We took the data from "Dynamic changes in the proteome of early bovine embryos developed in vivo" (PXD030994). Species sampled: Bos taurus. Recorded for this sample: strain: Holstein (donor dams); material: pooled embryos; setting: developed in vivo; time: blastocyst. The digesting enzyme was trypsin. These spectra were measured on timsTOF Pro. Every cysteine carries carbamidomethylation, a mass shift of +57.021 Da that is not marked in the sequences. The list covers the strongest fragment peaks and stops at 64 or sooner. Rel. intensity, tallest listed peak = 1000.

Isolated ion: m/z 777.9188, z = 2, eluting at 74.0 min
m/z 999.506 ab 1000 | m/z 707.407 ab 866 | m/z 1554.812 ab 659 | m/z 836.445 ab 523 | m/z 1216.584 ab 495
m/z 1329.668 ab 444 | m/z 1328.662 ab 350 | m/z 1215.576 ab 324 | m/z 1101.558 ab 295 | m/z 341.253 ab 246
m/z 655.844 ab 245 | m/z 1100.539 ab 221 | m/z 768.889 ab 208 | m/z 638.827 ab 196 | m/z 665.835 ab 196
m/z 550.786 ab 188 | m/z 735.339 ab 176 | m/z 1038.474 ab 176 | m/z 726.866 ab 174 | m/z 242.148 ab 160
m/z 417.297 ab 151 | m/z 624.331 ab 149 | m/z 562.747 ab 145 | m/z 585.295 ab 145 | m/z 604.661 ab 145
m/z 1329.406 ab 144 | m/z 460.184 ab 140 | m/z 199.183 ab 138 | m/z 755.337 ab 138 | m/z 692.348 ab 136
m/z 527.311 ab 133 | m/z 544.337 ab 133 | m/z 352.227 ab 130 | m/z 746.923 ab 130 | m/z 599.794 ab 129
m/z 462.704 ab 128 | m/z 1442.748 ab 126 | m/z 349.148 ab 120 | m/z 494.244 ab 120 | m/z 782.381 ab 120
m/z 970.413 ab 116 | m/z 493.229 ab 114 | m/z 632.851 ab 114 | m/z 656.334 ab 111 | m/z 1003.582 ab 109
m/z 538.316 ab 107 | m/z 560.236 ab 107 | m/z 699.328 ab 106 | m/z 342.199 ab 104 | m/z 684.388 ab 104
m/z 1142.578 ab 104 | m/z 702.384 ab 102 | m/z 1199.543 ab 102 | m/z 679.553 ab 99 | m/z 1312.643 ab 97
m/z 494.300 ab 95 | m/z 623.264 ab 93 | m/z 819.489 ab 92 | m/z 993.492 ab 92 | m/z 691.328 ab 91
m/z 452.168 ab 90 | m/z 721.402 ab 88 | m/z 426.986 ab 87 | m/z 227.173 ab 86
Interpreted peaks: 199.18 -> a2, 227.17 -> b2, 341.25 -> y3-H2O, 342.20 -> internal LLD, 349.15 -> internal YQG, 493.23 -> internal LDTY, 527.31 -> y5-NH3, 538.32 -> b5-H2O, 544.34 -> y5, 550.79 -> y9^2, 656.33 -> y11-NH3^2, 707.41 -> y6, 836.45 -> y7, 993.49 -> b8-H2O, 999.51 -> y8, 1100.54 -> y9, 1215.58 -> y10, 1328.66 -> y11, 1329.67 -> y11 M+1
Assignment: LLLDTYEYQGLVK
How sure: 99%
PTMs: none | Calculated mass: 1553.8341 Da | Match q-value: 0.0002 | Protein: Centromere protein V (CENPV, G3N1U1) | Protein positions: 113-125 | Measured neutral mass: 1553.823 Da